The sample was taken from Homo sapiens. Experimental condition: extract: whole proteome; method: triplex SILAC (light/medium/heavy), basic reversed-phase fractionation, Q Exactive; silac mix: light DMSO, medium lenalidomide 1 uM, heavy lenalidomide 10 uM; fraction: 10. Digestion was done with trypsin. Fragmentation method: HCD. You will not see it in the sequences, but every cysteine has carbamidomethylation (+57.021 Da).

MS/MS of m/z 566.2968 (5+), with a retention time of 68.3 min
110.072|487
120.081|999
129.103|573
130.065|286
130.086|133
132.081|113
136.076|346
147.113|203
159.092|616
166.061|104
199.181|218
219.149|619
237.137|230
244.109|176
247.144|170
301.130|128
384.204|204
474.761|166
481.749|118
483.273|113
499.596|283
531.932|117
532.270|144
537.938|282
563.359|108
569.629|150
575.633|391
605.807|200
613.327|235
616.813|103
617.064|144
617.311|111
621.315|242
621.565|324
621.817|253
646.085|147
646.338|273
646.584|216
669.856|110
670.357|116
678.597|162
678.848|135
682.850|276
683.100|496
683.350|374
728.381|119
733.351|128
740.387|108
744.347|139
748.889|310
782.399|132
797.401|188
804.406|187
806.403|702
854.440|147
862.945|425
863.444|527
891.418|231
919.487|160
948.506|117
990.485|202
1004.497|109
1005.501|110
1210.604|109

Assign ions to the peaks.
y1 = 147.11 | y8 = 948.51 | y8++ = 474.76 | y9++ = 532.27 | y10 = 1210.60 | y10++ = 605.81 | y11++ = 669.86 | y13++ = 748.89 | y13+++ = 499.60 | y14++ = 806.40 | y14+++ = 537.94 | y15++ = 862.95 | y15+++ = 575.63 | y16++ = 919.49 | y16+++ = 613.33 | y20+++ = 782.40 | b2 = 247.14 | b4 = 483.27 | b5 = 646.34 | b7 = 804.41 | b8 = 990.49 | y1-H2O = 129.10 | y1-NH3 = 130.09 | y14-H2O++ = 797.40 | y15-NH3++ = 854.44 | a2 = 219.15 | int VH = 237.14 | int GW = 244.11 | int HY = 301.13 | int FVH = 384.20 | H immonium = 110.07 | F immonium = 120.08 | Y immonium = 136.08 | W immonium = 159.09 | y11++ 13C = 670.36 | y15++ 13C = 863.44

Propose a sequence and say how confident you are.
VFVHYTGWLLDGTKFDSSLDRKDK
Reliability: 0.99
Alternatives: none

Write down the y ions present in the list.
y1, y8, y9, y10, y11, y13, y14, y15, y16 and y20.

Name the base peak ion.
m/z 120.081 is labelled F immonium, which refers to the immonium ion of phenylalanine.